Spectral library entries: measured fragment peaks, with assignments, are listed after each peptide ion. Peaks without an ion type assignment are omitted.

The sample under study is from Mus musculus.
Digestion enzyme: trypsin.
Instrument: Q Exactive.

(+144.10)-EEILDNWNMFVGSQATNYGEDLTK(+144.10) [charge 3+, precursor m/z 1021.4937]
  101.071 [8] immonium Q
  104.053 [10] immonium M
  120.081 [43] immonium F
  136.076 [9] immonium Y
  145.109 [14] tag ion
  159.092 [53] immonium W
  216.098 [16] internal SQ
  246.091 [6] internal NM
  246.157 [7] a1
  274.152 [17] b1
  287.134 [6] internal SQA
  291.215 [76] y1
  301.130 [14] internal NW
  302.098 [7] internal GED
  344.157 [6] internal GSQA
  375.200 [8] a2
  392.263 [71] y2
  403.194 [74] b2
  415.180 [6] internal GEDL
  465.162 [6] internal YGED
  487.336 [6] y3-H2O
  488.284 [17] a3
  505.347 [61] y3
  516.279 [100] b3
  601.369 [6] a4
  620.374 [34] y4
  629.363 [56] b4
  744.391 [91] b5
  749.418 [11] y5
  788.430 [6] y6-H2O
  806.439 [59] y6
  830.439 [8] a6
  841.412 [7] b6-NH3
  858.434 [89] b6
  969.503 [27] y7
  1016.518 [10] a7
  1044.513 [26] b7
  1083.545 [14] y8
  1141.532 [13] b8-NH3
  1158.555 [38] b8
  1184.593 [17] y9
  1255.633 [10] y10
  1272.571 [6] b9-NH3
  1289.595 [15] b9
Reliability: high, 99%

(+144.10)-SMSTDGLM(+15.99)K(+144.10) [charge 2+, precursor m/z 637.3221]
  145.108 [46] tag ion
  204.145 [17] a1
  232.141 [46] b1
  291.215 [100] y1
  335.186 [9] a2
  363.183 [14] b2
  374.251 [61] y2-CH4SO
  422.220 [9] a3
  432.204 [12] b3-H2O
  438.249 [10] y2
  450.214 [10] b3
  487.336 [25] y3-CH4SO
  533.251 [9] b4-H2O
  544.358 [89] y4-CH4SO
  605.323 [89] parent-CH4SO++
  608.356 [16] y4
  648.274 [5] b5-H2O
  659.384 [18] y5-CH4SO
  666.288 [35] b5
  723.313 [25] b6
  760.433 [20] y6-CH4SO
  808.400 [10] a7
  836.395 [16] b7
  847.466 [36] y7-CH4SO
  911.465 [8] y7
  919.430 [6] b8-CH4SO
  978.506 [24] y8-CH4SO
  1042.503 [6] y8
Reliability: high, 99%

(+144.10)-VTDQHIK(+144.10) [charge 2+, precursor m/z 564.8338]
  110.071 [30] immonium H
  145.108 [51] tag ion
  216.182 [11] a1
  223.155 [4] internal HI-CO
  244.177 [12] b1
  251.150 [4] internal HI
  266.125 [4] internal QH
  291.215 [100] y1
  345.225 [4] b2
  381.151 [5] internal DQH
  404.299 [58] y2
  442.243 [4] b3-H2O
  460.253 [48] b3
  482.199 [11] internal TDQH
  541.359 [24] y3
  555.831 [4] parent-H2O++
  560.317 [6] a4
  588.311 [31] b4
  651.407 [9] y4-H2O
  652.390 [21] y4-NH3
  669.417 [13] y4
  697.375 [13] a5
  725.369 [17] b5
  784.443 [8] y5
  885.492 [24] y6
Reliability: high, 99%

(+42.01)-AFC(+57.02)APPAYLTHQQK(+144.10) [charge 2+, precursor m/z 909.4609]
  110.071 [19] immonium H
  120.081 [100] immonium F
  133.043 [41] immonium C(cam)
  136.075 [11] immonium Y
  145.109 [32] tag ion
  261.123 [41] b2
  266.150 [29] internal APP
  291.215 [54] y1
  332.160 [32] internal PAY
  394.183 [7] internal HQQ
  401.262 [11] y2-H2O
  402.247 [17] y2-NH3
  419.273 [28] y2
  421.154 [10] b3
  429.213 [28] internal PPAY
  445.246 [9] internal PAYL
  529.321 [27] y3-H2O
  530.304 [59] y3-NH3
  542.299 [17] internal PPAYL
  547.332 [33] y3
  615.342 [21] y9++
  643.345 [8] internal PPAYLT
  655.358 [9] y10-NH3++
  663.868 [25] y10++
  684.392 [53] y4
  785.438 [46] y5
  898.523 [24] y6
  1061.586 [16] y7
  1132.618 [17] y8
  1229.672 [23] y9
  1326.729 [30] y10
Reliability: high, 99%